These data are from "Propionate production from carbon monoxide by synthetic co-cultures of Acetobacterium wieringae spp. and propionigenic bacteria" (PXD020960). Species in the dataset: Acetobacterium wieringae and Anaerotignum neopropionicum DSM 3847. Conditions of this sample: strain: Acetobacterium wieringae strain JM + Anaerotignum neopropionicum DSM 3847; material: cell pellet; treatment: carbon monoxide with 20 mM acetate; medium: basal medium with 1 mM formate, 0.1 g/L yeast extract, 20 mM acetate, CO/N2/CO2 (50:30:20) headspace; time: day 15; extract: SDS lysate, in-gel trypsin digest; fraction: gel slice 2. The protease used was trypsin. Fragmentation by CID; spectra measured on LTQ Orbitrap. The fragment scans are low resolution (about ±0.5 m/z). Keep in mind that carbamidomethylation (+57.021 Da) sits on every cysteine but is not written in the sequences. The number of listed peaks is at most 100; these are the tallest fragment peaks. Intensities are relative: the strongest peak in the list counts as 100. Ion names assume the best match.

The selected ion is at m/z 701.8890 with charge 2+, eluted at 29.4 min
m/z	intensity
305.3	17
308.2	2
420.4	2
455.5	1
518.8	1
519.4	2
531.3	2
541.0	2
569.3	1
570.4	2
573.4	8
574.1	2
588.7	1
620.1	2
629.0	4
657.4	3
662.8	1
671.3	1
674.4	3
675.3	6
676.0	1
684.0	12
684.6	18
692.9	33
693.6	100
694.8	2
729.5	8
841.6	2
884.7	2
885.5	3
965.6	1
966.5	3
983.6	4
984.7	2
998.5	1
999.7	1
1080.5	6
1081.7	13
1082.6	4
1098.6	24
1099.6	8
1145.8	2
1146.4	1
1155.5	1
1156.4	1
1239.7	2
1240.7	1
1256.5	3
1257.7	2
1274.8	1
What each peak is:
305.3: y3 +GTK
420.4: y4 +D
729.5: y7 +PLV
885.5: y8 +R
573.4: y10++ +FL
674.4: b5
983.6: b8 +PLV
1098.6: b9 +D
657.4: b5-NH3
966.5: b8-NH3
1080.5: b9-H2O
1081.7: b9-NH3
1239.7: b11-NH3
692.9: precursor-H2O++
984.7: b8 isotope
1082.6: b9-NH3 isotope
1099.6: b9 isotope
1240.7: b11-NH3 isotope
Interpretation: QEFLRPLVDGTK [99%]
Modifications: none | Monoisotopic mass: 1401.7616 Da | Precursor error: +1.3 ppm | Backbone bonds with an ion: 5 of 11 | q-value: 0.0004 | Protein's organism: Anaerotignum neopropionicum | Measured neutral mass: 1401.763 Da | Order not shown by the fragments: Q1-E2, F3-L4, P6-V8, G10-K12